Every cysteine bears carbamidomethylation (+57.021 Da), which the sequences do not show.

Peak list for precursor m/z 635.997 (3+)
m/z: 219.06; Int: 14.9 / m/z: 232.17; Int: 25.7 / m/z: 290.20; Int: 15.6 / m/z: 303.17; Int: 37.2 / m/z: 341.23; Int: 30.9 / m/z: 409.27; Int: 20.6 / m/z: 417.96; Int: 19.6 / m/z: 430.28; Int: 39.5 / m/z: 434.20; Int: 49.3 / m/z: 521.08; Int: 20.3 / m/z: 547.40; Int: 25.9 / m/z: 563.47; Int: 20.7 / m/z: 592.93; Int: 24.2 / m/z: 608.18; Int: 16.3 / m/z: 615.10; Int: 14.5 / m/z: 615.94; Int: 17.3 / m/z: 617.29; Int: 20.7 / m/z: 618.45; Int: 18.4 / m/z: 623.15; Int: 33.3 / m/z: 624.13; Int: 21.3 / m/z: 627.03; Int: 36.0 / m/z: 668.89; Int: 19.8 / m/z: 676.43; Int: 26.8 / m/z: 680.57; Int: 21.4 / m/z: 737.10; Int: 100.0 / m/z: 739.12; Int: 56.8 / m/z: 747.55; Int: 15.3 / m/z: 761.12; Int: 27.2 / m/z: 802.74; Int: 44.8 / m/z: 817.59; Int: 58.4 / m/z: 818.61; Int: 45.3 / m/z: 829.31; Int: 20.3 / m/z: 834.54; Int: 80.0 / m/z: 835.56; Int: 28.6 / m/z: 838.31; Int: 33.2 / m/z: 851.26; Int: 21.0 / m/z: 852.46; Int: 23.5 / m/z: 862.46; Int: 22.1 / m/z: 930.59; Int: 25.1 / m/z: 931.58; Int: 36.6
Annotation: y2 = 232.17; y3 = 303.17; b4 = 430.28; y4 = 434.20; y5 = 547.40; b11++ = 615.94; y6 = 676.43; b12++ = 680.57; b13++ = 737.10; y13++ = 739.12; y7 = 747.55; b14++ = 802.74; b15++ = 838.31; y15++ = 852.46; y8 = 862.46; b8 = 931.58
Candidates:
1) TTQVPQYILDAEIMAGR, 99%
Theoretical neutral mass: 1904.9666 Da
Matched intensity: 47%
Protein: RNA helicase (Tb04.2H8.840, Q583X9)
Observed mass: 1904.969 Da
Order not shown by the fragments: Q3-V4, P5-I8, G16-R17

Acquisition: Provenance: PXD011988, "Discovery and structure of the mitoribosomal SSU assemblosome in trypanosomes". The sample analysed here came from Trypanosoma brucei brucei TREU927. Affinity-purified small subunit assembly intermediate of the Trypanosoma brucei mitochondrial ribosome was analysed by LC-MS/MS to inventory mitoribosomal proteins and maturation factors. The inventory supported a cryo-EM structure. No comparison groups are designed. Reduction (TCEP), alkylation (iodoacetamide), Lys-C and trypsin digestion, Sep-Pak tC18 cleanup; LC-MS/MS on LTQ Orbitrap Elite, 120,000 resolution MS1, ion trap fragmentation. Cleavage enzyme: trypsin. What were the spectra measured on? LTQ Orbitrap Elite. Fragment masses are of low resolution, good to about 0.5 m/z.